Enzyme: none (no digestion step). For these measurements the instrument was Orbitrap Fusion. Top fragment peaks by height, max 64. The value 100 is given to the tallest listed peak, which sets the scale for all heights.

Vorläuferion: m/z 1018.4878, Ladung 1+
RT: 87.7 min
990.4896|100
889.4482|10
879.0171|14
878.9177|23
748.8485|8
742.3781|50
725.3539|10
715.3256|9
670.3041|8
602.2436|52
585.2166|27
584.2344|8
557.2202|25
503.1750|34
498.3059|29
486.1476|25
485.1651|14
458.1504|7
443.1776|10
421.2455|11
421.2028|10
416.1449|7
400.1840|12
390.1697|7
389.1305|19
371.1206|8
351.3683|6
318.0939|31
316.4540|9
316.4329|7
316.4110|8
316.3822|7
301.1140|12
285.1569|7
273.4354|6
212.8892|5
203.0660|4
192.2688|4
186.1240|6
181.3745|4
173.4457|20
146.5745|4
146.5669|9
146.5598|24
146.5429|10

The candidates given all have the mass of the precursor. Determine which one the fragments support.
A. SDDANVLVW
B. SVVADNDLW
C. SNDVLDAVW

It's A: SDDANVLVW.

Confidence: 99%
Fragment assignments: b2 203.0660 | internal ANV 285.1569 | internal DAN 301.1140 | b3 318.0939 | b4-H2O 371.1206 | b4 389.1305 | internal DANV 400.1840 | internal DDAN 416.1449 | b5-H2O 485.1651 | b5-NH3 486.1476 | y4-H2O 498.3059 | b5 503.1750 | b6-H2O 584.2344 | b6-NH3 585.2166 | b6 602.2436 | b7 715.3256